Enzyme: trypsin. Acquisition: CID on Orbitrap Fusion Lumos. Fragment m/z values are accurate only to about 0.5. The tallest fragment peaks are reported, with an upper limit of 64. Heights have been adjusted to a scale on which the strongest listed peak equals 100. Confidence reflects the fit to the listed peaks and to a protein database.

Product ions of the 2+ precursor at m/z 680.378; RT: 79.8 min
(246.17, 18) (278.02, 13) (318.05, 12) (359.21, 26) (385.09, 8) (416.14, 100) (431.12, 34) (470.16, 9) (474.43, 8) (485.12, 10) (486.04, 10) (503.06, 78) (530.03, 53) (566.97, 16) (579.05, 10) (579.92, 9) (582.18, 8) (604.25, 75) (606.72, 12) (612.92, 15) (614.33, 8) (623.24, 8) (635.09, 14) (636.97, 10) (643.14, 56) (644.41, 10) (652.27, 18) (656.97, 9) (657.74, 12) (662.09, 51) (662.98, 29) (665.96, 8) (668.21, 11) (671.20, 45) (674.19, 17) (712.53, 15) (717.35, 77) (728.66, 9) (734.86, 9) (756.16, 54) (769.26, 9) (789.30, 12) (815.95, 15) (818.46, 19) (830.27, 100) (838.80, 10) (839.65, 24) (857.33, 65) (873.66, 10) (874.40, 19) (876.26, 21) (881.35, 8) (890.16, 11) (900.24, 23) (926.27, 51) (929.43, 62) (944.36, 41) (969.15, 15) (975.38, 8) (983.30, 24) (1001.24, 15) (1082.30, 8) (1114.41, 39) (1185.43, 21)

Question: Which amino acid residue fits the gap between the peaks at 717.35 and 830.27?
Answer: For a gap of 112.92, the match is leucine or isoleucine (L/I), with residue mass 113.08.

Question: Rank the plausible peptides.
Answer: DSDIVIITSGIAR 99%

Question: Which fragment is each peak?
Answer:
  246.17 y2
  416.14 y4
  503.06 y5
  604.25 y6
  717.35 y7
  830.27 y8
  929.43 y9
  623.24 y12²⁺
  318.05 b3
  431.12 b4
  530.03 b5
  643.14 b6
  756.16 b7
  857.33 b8
  944.36 b9
  1001.24 b10
  1114.41 b11
  1185.43 b12
  485.12 y5-H2O
  926.27 b9-H2O
  983.30 b10-H2O
  359.21 y3 or y7²⁺
  671.20 parent-H2O²⁺

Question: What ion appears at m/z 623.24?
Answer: The m/z 623.24 peak is y12²⁺, meaning the last 12 residues (SDIVIITSGIAR), charge 2+.